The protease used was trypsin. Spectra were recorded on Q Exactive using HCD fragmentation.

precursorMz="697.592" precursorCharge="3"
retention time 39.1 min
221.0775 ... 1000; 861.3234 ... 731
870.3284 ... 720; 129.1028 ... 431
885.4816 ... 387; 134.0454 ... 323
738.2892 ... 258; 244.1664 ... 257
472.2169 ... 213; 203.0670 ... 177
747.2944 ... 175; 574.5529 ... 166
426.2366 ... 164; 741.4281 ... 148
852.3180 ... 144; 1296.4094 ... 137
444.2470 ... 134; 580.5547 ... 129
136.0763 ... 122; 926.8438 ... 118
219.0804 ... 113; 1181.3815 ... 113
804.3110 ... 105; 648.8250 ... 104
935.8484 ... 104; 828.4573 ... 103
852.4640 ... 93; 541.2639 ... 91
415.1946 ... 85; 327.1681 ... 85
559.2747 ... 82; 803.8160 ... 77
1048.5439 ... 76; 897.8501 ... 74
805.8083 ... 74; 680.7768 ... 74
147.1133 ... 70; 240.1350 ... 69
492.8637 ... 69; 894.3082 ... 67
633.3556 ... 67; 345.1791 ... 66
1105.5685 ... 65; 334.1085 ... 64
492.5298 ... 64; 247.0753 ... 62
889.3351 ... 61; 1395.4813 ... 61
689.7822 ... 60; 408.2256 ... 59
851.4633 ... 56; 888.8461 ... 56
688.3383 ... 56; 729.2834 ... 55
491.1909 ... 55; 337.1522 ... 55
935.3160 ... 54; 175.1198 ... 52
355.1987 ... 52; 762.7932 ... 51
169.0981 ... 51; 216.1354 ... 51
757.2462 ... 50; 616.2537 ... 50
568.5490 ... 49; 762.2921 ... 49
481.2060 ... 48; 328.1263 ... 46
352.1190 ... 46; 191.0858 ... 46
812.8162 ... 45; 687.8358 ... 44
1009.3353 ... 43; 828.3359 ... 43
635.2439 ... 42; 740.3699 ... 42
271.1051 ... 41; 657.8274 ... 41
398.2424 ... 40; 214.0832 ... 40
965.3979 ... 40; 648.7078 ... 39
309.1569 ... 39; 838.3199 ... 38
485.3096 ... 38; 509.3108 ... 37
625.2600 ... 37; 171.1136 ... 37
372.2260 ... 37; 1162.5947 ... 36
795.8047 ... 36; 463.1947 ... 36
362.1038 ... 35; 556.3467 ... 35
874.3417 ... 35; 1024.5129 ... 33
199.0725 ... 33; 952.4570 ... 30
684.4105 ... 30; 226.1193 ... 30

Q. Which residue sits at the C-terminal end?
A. Aspartate, symbol D.

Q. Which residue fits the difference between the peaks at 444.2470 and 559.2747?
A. The gap amounts to 115.0277; the matching residue is asparagine (N) with deamidation at residue mass 115.0269.

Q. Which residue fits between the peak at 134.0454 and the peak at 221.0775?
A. A residue mass of 87.0320, that of serine (S), matches the observed gap of 87.0321.

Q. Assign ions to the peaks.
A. {"y1 +D": 134.0454, "y2 +S": 221.0775, "y3 +M": 352.1190, "b3 +ESK": 345.1791, "b4 +V": 444.2470, "b5 +N[+0.9840]": 559.2747, "b11 2+": 625.2600, "b12 2+ +E": 689.7822, "b13 2+ +D": 747.2944, "b14 2+ +M": 812.8162, "b15 2+ +D": 870.3284, "b16 2+ +M": 935.8484, "y2-H2O": 203.0670, "y3-H2O": 334.1085, "b2-H2O": 199.0725, "b3-H2O": 327.1681, "b4-H2O": 426.2366, "b5-H2O": 541.2639, "b8-H2O": 828.3359, "b9-H2O": 965.3979, "b11-H2O 2+": 616.2537, "b12-H2O 2+": 680.7768, "b13-H2O 2+": 738.2892, "b14-H2O 2+": 803.8160, "b15-H2O 2+": 861.3234, "b16-H2O 2+": 926.8438, "int(MS-CO)": 191.0858, "int(SK)": 216.1354, "int(MS)": 219.0804, "int(DM)": 247.0753, "int(DMD)": 362.1038, "b14-H2O 2+ 13C": 804.3110}

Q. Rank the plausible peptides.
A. ESKVN[+0.9840]GDDHHEEDMDMSD
Conf.: 0.99
Competing matches: none

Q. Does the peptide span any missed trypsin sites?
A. Cleavage was missed after K3, for a total of 1.

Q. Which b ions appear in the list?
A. b3, b4, b5, b11, b12, b13, b14, b15 and b16.

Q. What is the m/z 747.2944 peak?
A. The signal at m/z 747.2944 is annotated b13 2+: the first 13 residues (ESKVNGDDHHEED), charge 2+.

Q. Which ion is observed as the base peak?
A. You are looking at y2 at m/z 221.0775, which corresponds to the last 2 residues (SD), charge 1+.